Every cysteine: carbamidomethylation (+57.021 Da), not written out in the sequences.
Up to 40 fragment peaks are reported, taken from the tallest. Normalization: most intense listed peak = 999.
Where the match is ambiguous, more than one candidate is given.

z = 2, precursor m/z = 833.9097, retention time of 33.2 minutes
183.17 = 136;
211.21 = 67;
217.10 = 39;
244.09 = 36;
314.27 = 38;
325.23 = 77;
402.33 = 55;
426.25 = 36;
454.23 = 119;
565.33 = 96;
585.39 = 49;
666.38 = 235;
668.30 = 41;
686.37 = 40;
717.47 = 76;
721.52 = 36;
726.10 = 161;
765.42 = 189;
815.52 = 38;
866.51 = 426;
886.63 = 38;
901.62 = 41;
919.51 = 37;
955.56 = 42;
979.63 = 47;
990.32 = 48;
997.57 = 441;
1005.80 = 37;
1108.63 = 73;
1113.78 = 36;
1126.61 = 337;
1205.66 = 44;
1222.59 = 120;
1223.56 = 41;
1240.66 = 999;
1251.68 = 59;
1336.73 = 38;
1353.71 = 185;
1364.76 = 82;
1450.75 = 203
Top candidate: SEPINEMTVTYLNR, near certain
Mods: none | Monoisotopic mass: 1665.8032 Da | Share of listed intensity explained: 75% | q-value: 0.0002 | Order not shown by the fragments: S1-E2, L12-R14
Identified fragments:
b2	217.10
b3	314.27
y3	402.33
y4	565.33
y5	666.38
y12++	726.10
y6	765.42
y7	866.51
y8-H2O	979.63
y8	997.57
y9-H2O	1108.63
y9	1126.61
y10-H2O	1222.59
y10	1240.66
y11-NH3	1336.73
y11	1353.71
y12	1450.75

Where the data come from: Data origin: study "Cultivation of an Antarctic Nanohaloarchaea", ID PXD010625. The sample: run type: fraction series; organism: Candidatus Nanohaloarchaeum antarcticus with Halorubrum lacusprofundi (enrichment co-culture); material: cells (whole cell protein extract); extract: SDS-PAGE gel slice, in-gel trypsin digest; fraction: gel slice below 52 kDa. Protein cleavage by trypsin. MS instrument: Orbitrap Fusion Lumos. Fragment masses are of low resolution, good to about 0.5 m/z.